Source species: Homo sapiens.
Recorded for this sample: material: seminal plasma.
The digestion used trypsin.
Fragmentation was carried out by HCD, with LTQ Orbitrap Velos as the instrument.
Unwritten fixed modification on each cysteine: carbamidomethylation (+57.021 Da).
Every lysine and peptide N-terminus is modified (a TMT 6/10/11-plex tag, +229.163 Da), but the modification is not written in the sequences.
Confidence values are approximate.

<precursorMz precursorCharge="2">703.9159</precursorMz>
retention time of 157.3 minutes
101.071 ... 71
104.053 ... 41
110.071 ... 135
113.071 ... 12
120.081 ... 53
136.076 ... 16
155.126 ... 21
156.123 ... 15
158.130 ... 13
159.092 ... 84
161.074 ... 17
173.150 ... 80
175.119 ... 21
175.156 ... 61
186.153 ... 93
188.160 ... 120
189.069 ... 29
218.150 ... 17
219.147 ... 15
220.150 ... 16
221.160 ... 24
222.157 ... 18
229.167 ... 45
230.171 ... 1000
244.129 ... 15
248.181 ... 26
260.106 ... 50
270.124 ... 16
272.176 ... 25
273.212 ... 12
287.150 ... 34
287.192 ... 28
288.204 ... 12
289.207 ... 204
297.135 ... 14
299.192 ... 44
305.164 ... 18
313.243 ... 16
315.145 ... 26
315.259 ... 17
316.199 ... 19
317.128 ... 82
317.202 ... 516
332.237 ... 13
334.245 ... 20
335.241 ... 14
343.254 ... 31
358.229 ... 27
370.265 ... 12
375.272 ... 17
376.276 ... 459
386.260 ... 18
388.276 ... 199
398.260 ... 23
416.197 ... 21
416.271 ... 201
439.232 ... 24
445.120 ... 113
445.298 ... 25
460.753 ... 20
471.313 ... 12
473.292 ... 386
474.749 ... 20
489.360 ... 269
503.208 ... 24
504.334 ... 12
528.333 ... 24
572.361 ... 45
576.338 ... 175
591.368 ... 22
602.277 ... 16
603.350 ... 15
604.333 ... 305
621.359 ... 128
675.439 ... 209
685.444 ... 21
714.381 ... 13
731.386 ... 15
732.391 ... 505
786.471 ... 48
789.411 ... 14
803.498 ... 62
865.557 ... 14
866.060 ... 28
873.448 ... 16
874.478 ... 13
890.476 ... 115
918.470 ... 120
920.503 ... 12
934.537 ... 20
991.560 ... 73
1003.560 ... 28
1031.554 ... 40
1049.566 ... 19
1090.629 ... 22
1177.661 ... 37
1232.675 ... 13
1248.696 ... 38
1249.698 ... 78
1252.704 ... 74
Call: SVGMQWLK - high
Formula: C59[13C]8H109N13[15N]2O15S; Monoisotopic mass: 1405.8157 Da; Error: +1.1 ppm; Bonds covered: 7 of 7; Termini: one end was not made by the enzyme; Order not fixed by the main ion series: none
Explained peaks:
376.28  y(1)
489.36  y(2)
675.44  y(3)
803.50  y(4)
934.54  y(5)
991.56  y(6)
1090.63  y(7)
317.20  b(1)
416.27  b(2)
473.29  b(3)
604.33  b(4)
732.39  b(5)
918.47  b(6)
1031.55  b(7)
786.47  y(4)-NH3
398.26  b(2)-H2O
714.38  b(5)-H2O
289.21  a(1)
388.28  a(2)
445.30  a(3)
576.34  a(4)
890.48  a(6)
1003.56  a(7)
161.07  internal GM-CO
189.07  internal GM
260.11  internal MQ
287.15  internal QW-CO
315.15  internal QW
317.13  internal GMQ
416.20  internal VGMQ
503.21  internal GMQW
101.07  Imm-Q
104.05  Imm-M
159.09  Imm-W
230.17  tag ion